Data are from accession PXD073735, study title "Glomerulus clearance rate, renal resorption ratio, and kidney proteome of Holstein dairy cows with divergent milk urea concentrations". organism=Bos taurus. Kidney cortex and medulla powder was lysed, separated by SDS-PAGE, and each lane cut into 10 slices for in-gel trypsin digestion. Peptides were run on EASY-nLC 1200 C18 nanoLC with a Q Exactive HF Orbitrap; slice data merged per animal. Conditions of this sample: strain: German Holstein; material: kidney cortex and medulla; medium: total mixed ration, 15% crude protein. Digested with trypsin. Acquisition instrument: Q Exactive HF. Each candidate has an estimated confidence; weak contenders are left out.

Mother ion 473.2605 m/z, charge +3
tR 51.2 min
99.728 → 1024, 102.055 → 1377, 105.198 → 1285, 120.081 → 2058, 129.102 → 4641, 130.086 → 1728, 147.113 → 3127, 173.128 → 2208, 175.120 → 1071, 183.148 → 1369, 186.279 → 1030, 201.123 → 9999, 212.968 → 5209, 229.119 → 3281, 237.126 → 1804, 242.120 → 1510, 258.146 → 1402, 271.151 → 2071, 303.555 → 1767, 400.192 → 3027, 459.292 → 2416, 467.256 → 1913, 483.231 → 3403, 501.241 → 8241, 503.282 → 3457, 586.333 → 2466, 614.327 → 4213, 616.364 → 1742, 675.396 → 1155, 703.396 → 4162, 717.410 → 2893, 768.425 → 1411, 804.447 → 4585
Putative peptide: RNETLTSLNLEK
Estimated confidence: 99%
PTMs: none
Chemical formula: C59H104N18O22
Precursor mass error: +1.7 ppm
Explained intensity: 70%
From protein: Protein FAM162A (FAM162A, Q2NKR7)
Observed mass: 1416.760 Da
Stretches of unproven order: R1-N2, N9-E11
Assigned peaks:
* 147.113 = y1+
* 503.282 = y4+
* 616.364 = y5+
* 703.396 = y6+
* 804.447 = y7+
* 271.151 = b2+
* 400.192 = b3+
* 501.241 = b4+
* 614.327 = b5+
* 129.102 = y1-H2O+
* 130.086 = y1-NH3+
* 258.146 = y2-H2O+
* 483.231 = b4-H2O+
* 242.120 = b4-H2O++
* 586.333 = a5+
* 467.256 = parent-H2O+++
* 173.128 = internal-SL-CO
* 201.123 = internal-SL
* 102.055 = imm(E)